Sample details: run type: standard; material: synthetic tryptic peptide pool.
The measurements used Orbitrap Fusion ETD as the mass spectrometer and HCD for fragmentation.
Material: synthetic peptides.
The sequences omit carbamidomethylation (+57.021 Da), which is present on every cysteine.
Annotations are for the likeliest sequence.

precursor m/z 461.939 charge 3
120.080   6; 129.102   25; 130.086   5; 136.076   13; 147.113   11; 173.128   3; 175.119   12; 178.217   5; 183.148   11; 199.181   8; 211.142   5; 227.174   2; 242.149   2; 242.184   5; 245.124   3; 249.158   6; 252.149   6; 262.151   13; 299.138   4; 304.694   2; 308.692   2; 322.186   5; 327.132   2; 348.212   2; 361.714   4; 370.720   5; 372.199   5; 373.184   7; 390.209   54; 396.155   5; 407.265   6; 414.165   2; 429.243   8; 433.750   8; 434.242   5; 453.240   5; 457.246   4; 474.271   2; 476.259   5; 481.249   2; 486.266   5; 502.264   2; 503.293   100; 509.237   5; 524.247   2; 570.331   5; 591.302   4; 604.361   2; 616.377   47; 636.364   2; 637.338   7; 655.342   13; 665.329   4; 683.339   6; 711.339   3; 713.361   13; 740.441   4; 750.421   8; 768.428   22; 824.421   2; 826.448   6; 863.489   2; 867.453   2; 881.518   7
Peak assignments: y1 +R at 175.119, y2 +S at 262.151, y3 +Q at 390.209, y4 +L at 503.293, y4²⁺ at 252.149, y5 +I at 616.377, y5²⁺ at 308.692, b2 +LK at 242.184, b5 +YYS at 655.342, b6 +I at 768.428, b7 +I at 881.518, y2-NH3 at 245.124, y3-H2O at 372.199, y3-NH3 at 373.184, y4-NH3 at 486.266, b5-H2O at 637.338, b6-H2O at 750.421, int II-CO at 199.181, int II at 227.174, int LQ at 242.149, int YY-CO at 299.138, int YY at 327.132, int YYS-H2O at 396.155, int YYS at 414.165, imm Y at 136.076
Match: LKYYSIILQSR
Reliability: 0.98
Elemental formula: C65H106N16O17
Matched intensity: 63%
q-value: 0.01